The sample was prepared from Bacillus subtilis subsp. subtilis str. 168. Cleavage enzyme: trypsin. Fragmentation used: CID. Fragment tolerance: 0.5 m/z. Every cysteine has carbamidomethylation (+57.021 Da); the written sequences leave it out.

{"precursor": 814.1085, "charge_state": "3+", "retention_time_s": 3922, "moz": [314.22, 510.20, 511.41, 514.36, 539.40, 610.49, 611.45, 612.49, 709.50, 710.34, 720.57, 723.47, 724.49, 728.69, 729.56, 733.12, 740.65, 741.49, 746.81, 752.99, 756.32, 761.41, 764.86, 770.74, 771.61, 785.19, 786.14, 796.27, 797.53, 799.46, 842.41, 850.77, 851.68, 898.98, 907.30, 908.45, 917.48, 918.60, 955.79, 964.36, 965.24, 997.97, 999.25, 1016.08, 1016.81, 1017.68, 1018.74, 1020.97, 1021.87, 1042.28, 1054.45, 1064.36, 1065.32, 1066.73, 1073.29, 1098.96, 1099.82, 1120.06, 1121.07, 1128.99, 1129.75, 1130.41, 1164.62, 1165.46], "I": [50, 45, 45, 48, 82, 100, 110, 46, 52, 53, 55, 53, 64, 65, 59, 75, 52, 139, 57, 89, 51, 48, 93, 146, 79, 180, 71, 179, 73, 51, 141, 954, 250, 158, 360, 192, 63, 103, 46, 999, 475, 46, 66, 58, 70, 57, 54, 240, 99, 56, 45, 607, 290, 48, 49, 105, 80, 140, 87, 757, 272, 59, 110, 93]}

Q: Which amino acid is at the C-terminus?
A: Residue: leucine or isoleucine (L/I).

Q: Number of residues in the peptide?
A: Residues: 21.

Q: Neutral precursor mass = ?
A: 2439.304 Da, the result of (m/z minus 1.00728) times 3.

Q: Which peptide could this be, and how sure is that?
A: LAESLNLPLEQIMHMPQHILL [0.99]

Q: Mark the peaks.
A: 720.57 = y(6) | 850.77 = y(14)++ | 907.30 = y(15)++ | 964.36 = y(16)++ | 1020.97 = y(17)++ | 1064.36 = y(18)++ | 1128.99 = y(19)++ | 752.99 = y(19)+++ | 314.22 = b(3) | 514.36 = b(5) | 741.49 = b(7) | 1042.28 = b(18)++ | 1098.96 = b(19)++ | 610.49 = b(6)-H2O | 611.45 = b(6)-NH3 | 723.47 = b(7)-H2O | 724.49 = b(7)-NH3 | 770.74 = b(20)+++ or y(20)-H2O+++ | 612.49 = b(6)-NH3 isotope

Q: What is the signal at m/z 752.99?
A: m/z 752.99 is y(19)+++: the last 19 residues (ESLNLPLEQIMHMPQHILL), charge 3+.

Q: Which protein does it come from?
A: Uncharacterized protein YycC (yycC, P37481), residues 14 to 34.

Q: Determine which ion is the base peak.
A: m/z 964.36 is assigned as y(16)++, that is, the last 16 residues (NLPLEQIMHMPQHILL), charge 2+.

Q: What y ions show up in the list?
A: y6, y14, y15, y16, y17, y18 and y19.